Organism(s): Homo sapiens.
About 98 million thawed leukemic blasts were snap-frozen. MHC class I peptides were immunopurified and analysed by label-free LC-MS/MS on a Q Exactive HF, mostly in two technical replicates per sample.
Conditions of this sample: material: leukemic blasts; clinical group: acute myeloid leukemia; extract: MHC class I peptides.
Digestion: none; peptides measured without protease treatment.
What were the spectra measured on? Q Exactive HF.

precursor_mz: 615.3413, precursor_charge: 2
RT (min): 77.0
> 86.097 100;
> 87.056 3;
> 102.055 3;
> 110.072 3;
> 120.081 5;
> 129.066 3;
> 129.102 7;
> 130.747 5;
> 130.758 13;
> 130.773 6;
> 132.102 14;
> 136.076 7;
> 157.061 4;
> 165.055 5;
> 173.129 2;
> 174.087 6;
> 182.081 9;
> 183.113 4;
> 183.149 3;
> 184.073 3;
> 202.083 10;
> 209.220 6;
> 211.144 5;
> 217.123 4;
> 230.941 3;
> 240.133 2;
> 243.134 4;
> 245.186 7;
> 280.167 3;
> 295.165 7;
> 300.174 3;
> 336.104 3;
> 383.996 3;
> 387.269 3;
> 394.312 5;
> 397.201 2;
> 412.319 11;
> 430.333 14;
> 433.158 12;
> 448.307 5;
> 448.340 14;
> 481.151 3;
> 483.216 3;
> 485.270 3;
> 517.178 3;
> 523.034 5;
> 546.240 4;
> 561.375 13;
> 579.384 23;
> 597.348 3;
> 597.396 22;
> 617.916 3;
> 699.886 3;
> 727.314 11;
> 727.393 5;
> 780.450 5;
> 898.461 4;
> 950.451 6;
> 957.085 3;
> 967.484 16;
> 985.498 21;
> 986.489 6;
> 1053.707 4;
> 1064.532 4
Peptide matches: {"KENLELNGSIL": "99%"}
Monoisotopic mass: 1228.6663 Da
Error: +1.4 ppm
Explained intensity: 36%
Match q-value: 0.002
Protein: Protein regulator of cytokinesis 1 (PRC1, O43663)
Protein positions: 546-556
Order not fixed by the main ion series: K1-L4, E5-L6, N7-G8
Assignments:
132.102  y1
245.186  y2
485.270  b4
727.393  b6
898.461  b8
985.498  b9
240.133  b2-H2O
967.484  b9-H2O
86.097  immonium L/I
87.056  immonium N
102.055  immonium E